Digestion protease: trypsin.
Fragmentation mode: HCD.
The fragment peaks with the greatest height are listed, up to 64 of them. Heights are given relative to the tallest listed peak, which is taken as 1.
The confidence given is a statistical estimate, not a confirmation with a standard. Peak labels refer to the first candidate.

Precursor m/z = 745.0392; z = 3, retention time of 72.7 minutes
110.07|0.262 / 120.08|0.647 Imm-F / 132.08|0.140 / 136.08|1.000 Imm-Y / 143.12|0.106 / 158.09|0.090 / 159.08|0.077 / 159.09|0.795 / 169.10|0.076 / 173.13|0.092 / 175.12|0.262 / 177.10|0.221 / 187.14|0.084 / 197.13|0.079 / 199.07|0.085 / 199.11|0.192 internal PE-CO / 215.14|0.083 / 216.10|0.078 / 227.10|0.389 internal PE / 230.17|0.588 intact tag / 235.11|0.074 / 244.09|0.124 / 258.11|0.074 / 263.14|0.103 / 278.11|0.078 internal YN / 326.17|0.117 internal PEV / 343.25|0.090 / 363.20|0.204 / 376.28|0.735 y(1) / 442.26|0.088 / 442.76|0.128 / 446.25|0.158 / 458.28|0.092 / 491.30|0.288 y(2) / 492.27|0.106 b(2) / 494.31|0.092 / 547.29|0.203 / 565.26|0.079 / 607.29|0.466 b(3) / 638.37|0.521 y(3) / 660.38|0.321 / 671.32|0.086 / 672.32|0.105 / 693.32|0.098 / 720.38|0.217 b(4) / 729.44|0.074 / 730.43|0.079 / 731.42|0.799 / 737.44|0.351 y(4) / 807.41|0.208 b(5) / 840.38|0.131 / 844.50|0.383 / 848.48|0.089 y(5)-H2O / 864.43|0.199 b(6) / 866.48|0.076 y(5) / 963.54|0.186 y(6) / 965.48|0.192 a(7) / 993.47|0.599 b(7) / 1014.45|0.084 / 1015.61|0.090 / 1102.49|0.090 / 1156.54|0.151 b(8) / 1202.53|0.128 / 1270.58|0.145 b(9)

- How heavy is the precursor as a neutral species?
  2232.096 Da [(m/z − 1.00728) × 3].

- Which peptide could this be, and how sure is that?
  [TMT6plex]-FDDLSGEYNPEVFDK[TMT6plex] (prob. 99%)

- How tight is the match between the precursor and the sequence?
  Calculation gives m/z 745.0404, hence an error of -1.5 ppm.

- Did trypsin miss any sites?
  Missed sites: 0.